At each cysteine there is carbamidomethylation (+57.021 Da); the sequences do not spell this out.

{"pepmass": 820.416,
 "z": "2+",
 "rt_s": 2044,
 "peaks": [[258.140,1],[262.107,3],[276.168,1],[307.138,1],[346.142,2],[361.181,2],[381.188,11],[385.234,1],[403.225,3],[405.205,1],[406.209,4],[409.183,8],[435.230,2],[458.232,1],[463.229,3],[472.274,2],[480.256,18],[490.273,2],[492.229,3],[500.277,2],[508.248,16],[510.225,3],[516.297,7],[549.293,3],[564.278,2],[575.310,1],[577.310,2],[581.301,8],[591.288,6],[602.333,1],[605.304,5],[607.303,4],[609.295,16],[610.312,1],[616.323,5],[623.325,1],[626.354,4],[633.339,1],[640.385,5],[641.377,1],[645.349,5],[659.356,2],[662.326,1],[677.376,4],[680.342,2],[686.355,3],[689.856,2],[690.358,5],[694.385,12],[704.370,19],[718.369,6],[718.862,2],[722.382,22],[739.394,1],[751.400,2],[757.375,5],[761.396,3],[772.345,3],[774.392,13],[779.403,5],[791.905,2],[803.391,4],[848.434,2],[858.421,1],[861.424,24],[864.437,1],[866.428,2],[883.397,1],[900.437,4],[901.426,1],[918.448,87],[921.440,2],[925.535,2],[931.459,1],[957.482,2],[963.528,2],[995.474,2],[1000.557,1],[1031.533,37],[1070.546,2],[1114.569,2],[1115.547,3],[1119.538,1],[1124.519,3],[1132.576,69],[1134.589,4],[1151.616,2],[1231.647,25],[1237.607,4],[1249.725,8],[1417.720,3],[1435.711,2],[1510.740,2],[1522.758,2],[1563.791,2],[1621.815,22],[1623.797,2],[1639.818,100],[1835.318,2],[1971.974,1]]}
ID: GFGFVTLGSEELQQK (99%)
Mods: none
Elemental formula: C74H114N18O24
Theoretical neutral mass: 1638.8253 Da
Explained intensity: 78%
Protein match: RRM domain-containing protein (PDIGIT_LOCUS10049, A0A9W4UMH0)
Protein's organism: Periconia digitata
Measured neutral mass: 1638.817 Da
Peak labels:
- 403.225: y3+
- 645.349: y5+
- 774.392: y6+
- 861.424: y7+
- 918.448: y8+
- 1031.533: y9+
- 1132.576: y10+
- 1231.647: y11+
- 616.323: y11++
- 689.856: y12++
- 1435.711: y13+
- 718.369: y13++
- 791.905: y14++
- 409.183: b4+
- 508.248: b5+
- 609.295: b6+
- 722.382: b7+
- 779.403: b8+
- 866.428: b9+
- 995.474: b10+
- 1124.519: b11+
- 1237.607: b12+
- 258.140: y2-NH3+
- 757.375: y6-NH3+
- 900.437: y8-H2O+
- 901.426: y8-NH3+
- 1114.569: y10-H2O+
- 1115.547: y10-NH3+
- 1417.720: y13-H2O+
- 591.288: b6-H2O+
- 704.370: b7-H2O+
- 761.396: b8-H2O+
- 848.434: b9-H2O+
- 381.188: a4+
- 480.256: a5+
- 581.301: a6+
- 694.385: a7+
- 1639.818: parent+

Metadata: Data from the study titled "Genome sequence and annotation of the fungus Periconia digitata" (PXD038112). The specimen is from Periconia digitata. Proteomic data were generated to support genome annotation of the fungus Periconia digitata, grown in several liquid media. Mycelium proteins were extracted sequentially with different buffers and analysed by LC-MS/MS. Enzymatic digestion was performed using trypsin. The instrument was timsTOF Pro.